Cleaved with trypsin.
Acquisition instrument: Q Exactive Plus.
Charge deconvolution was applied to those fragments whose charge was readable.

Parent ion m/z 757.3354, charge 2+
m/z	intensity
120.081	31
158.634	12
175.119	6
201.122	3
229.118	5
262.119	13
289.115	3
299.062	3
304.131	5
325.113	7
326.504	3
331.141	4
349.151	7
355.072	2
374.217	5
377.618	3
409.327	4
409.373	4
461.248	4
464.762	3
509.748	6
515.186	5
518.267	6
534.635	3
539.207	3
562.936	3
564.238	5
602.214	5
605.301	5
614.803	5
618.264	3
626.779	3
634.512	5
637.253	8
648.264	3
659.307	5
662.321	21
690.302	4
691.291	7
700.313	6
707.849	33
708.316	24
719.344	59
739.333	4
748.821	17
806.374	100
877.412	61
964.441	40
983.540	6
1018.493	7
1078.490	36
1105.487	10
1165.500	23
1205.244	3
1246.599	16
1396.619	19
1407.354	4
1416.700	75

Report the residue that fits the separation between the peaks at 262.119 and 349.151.
The spacing comes out at 87.032. That corresponds to serine (S), residue mass 87.032.

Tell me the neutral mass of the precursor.
Taking the proton mass 1.00728 off the m/z and then multiplying by 2 gives 1512.656 Da.

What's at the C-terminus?
It is arginine (R).

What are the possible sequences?
1) GGFSSNSASGGSGSQAR | 99%

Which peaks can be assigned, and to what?
120.081 is F immonium, 175.119 is y1, 262.119 is b3, 289.115 is int. SSN, 331.141 is b4-H2O, 349.151 is b4, 374.217 is y3, 461.248 is y4, 518.267 is y5, 605.301 is y6, 618.264 is y14-NH3++, 626.779 is y14++, 637.253 is b7, 662.321 is y7, 700.313 is y15++, 719.344 is y8, 748.821 is parent-NH3++, 806.374 is y9, 877.412 is y10, 964.441 is y11, 1078.490 is y12